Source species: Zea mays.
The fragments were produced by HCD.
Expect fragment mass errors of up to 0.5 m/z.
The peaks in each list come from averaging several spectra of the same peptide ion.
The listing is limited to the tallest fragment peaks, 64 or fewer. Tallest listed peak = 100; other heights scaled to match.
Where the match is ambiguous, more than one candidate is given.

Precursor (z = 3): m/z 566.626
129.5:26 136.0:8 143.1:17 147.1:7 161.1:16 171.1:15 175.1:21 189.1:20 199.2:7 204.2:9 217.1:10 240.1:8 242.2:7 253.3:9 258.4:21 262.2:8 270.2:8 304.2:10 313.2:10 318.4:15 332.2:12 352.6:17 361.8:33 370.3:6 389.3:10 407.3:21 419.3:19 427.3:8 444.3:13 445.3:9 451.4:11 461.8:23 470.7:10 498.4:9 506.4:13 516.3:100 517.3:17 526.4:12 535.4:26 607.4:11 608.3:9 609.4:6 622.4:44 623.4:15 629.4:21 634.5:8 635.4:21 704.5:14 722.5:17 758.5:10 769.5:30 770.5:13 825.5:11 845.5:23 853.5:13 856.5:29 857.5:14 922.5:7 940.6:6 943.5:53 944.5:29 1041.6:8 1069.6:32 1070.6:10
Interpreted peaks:
- 147.1: y1+
- 204.2: y2+
- 332.2: y4+
- 419.3: y5+
- 516.3: y6+
- 629.4: y7+
- 758.5: y8+
- 845.5: y9+
- 270.2: b2+
- 136.0: b2++
- 407.3: b3+
- 506.4: b4+
- 635.4: b5+
- 318.4: b5++
- 722.5: b6+
- 361.8: b6++
- 853.5: b7+
- 940.6: b8+
- 1069.6: b9+
- 535.4: b9++
- 498.4: y6-H2O+
- 389.3: b3-H2O+
- 704.5: b6-H2O+
- 922.5: b8-H2O+
- 461.8: b8-H2O++
- 526.4: b9-H2O++
- 242.2: a2+
- 607.4: a5+
- 825.5: a7+
- 517.3: y6+ isotope
- 1070.6: b9+ isotope
Ranking:
* LRHVESMSELPSGAGK (0.99)
Mods: none; Molecular formula: C71H120N22O24S; Calculated mass: 1696.8567 Da; Backbone bonds with an ion: 13 of 15; Order taken from the database: L1-R2, G13-A14